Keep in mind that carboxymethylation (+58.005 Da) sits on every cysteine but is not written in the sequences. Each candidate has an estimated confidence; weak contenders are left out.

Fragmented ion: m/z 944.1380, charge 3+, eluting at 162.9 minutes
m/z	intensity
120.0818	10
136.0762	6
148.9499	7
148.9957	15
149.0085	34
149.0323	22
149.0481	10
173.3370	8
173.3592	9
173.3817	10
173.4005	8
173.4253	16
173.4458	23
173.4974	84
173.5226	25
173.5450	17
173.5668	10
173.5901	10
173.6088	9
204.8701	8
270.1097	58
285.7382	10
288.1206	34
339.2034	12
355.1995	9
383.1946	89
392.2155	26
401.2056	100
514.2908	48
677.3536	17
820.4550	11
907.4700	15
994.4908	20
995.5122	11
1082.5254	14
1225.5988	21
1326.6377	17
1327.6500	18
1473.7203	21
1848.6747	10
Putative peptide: [+27.9949]-SATLLYDQPLQVFTGSSSSSDLISGTK
Confidence: tentative, 40%
Observed mass: 2829.392 Da
Annotation: [(120.08, "immonium F"), (136.08, "immonium Y"), (270.11, "b3-H2O"), (288.12, "b3"), (339.20, "int. QPL"), (383.19, "b4-H2O"), (392.22, "y4"), (401.21, "b4"), (514.29, "b5"), (677.35, "b6"), (820.46, "y8"), (907.47, "y9"), (1225.60, "y13"), (1326.64, "y14"), (1327.65, "y14 13C"), (1473.72, "y15")]

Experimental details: organism=Homo sapiens. Doxycycline-induced BirA-Rho GTPase, 50 uM biotin 16 h, RIPA lysis, streptavidin pulldown, gel stacking band, trypsin digestion, nanoLC 3 h gradient, Orbitrap Fusion HCD, Mascot search. enzyme=trypsin. What were the spectra measured on? Orbitrap Fusion.